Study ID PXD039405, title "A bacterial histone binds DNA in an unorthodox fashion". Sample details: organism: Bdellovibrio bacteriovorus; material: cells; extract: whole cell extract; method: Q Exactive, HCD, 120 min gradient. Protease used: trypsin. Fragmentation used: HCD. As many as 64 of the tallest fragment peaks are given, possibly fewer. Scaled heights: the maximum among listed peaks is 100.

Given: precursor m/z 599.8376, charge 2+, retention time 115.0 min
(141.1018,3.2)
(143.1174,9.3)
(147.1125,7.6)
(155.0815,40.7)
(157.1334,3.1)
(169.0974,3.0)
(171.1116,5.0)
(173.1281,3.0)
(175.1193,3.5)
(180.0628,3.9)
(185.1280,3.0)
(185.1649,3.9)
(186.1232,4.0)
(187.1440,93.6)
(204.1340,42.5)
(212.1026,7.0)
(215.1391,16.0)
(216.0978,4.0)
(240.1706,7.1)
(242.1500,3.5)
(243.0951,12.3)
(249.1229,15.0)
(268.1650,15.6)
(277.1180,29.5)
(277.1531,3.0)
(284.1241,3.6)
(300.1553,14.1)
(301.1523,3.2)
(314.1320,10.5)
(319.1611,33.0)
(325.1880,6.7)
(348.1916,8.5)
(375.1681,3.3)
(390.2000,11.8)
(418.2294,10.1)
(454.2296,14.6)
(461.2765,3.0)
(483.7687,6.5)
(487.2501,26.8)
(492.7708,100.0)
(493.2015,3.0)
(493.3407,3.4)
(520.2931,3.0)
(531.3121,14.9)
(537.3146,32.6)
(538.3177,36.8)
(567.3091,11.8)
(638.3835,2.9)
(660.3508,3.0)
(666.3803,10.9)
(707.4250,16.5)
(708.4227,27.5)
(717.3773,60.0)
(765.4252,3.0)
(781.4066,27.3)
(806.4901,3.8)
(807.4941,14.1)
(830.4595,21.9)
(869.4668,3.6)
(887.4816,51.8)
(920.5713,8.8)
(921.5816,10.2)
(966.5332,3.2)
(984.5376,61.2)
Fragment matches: internal GI-CO at 143.12, y1 at 147.11, internal PG at 155.08, internal GI at 171.11, y2-H2O at 186.12, a2 at 187.14, y2 at 204.13, b2 at 215.14, internal LPG at 268.17, internal IGE at 300.16, y3-H2O at 301.15, y3 at 319.16, internal PGIG at 325.19, y4 at 418.23, internal PGIGE at 454.23, y10-H2O(2+) at 483.77, y10(2+) at 492.77, y5 at 531.31, internal PGIGEL at 567.31, y6 at 660.35, y7 at 717.38, y8 at 830.46, y9-H2O at 869.47, y9 at 887.48, y10 at 984.54
Match: TLPGIGELVDGK (99%)
Monoisotopic mass: 1197.6605 Da
Precursor error: +0.1 ppm
Backbone bonds with an ion: 10 of 11
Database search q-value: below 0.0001
From protein: Polysaccharide biosynthesis protein (B9G79_10490, A0A1Z3N944)
Residues: 236-247
Organism: Bdellovibrio bacteriovorus
Measured neutral mass: 1197.661 Da
Residues the ladder does not order: T1-L2
Likely also present: LAYLLQYQNSIPADGK (3+), giving b2 at 185.13, b3 at 348.19, y4 at 390.20, b4 at 461.28, y5 at 487.25